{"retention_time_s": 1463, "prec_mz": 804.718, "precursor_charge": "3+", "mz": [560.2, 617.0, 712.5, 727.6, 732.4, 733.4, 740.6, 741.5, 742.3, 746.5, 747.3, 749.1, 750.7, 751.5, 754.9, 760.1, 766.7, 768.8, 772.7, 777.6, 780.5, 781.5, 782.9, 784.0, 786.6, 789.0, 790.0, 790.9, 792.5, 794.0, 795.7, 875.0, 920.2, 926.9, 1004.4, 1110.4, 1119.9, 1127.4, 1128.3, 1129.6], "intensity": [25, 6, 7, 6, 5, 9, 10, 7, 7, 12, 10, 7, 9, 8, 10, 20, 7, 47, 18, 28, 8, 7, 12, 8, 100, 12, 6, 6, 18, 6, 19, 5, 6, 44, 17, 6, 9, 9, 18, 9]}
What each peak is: 926.9 = y14^2, 560.2 = b3, 617.0 = b7^2, 1004.4 = b14^2, 1119.9 = b16^2
Rank 1: [+229.1629]-TNDGEEK[+229.1629]MEGNSQETER (99%)
Modified residues: a TMT 6/10/11-plex tag on the N-terminus and a TMT 6/10/11-plex tag on K7 | Chemical formula: C90[13C]8H160N26[15N]2O40S | Share of listed intensity explained: 17% | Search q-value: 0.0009 | From protein: snRNA-activating protein complex subunit 1 (SNAPC1, Q16533) | Location: 239-255 | Organism: Homo sapiens | Measured neutral mass: 2411.132 Da | Residues the ladder does not order: T1-D3, G4-K7, M8-E14, T15-E16

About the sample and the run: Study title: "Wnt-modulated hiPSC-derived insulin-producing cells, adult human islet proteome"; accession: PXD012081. Source organism: Homo sapiens. Recorded for this sample: run type: fraction series; material: hiPSC-derived pancreatic endocrine cells and adult pancreatic islets (mixed in TMT pool); extract: basic pH reversed-phase peptide fraction. The enzyme used for digestion was trypsin. The fragmentation method was CID, and the measurements were made on Orbitrap Fusion. Low-resolution MS/MS; allow 0.5 m/z on fragment masses.